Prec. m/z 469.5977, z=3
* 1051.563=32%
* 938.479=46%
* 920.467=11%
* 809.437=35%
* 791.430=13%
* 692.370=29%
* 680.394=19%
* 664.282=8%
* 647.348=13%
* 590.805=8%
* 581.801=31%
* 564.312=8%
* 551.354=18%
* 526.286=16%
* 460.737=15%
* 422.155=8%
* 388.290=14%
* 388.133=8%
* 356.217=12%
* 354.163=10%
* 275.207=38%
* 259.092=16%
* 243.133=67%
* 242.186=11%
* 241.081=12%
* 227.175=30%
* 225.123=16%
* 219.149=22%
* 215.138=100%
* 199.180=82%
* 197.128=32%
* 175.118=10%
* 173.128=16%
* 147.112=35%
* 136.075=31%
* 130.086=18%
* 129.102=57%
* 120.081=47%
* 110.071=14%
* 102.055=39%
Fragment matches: 147.112 (y1+), 275.207 (y2+), 388.290 (y3+), 551.354 (y4+), 680.394 (y5+), 809.437 (y6+), 938.479 (y7+), 1051.563 (y8+), 526.286 (y8++), 590.805 (y9++), 647.348 (y10++), 227.175 (b2+), 356.217 (b3+), 129.102 (y1-H2O+), 130.086 (y1-NH3+), 791.430 (y6-H2O+), 920.467 (y7-H2O+), 460.737 (y7-H2O++), 581.801 (y9-H2O++), 199.180 (a2+), 215.138 (internal LE-CO), 225.123 (internal LE-H2O), 241.081 (internal EE-H2O), 242.186 (internal IK), 243.133 (internal LE), 259.092 (internal EE), 388.133 (internal EEE), 422.155 (internal EEY), 102.055 (Imm-E), 136.075 (Imm-Y)
Match: ILELEEEYIKK
Reliability: 99%
Calculated mass: 1405.7704 Da
Precursor error: +0.6 ppm
Bond coverage: 10 of 10
From protein: T-complex protein 1 subunit gamma (LOC116306122, A0A6P8IY04)

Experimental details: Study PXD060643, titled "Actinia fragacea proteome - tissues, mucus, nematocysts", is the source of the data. The specimen is from Actinia fragacea. Sample conditions: material: nematocysts; extract: SDT buffer protein extract, trypsin digest. The sample was digested using trypsin. The experiment used Q Exactive HF as its mass spectrometer.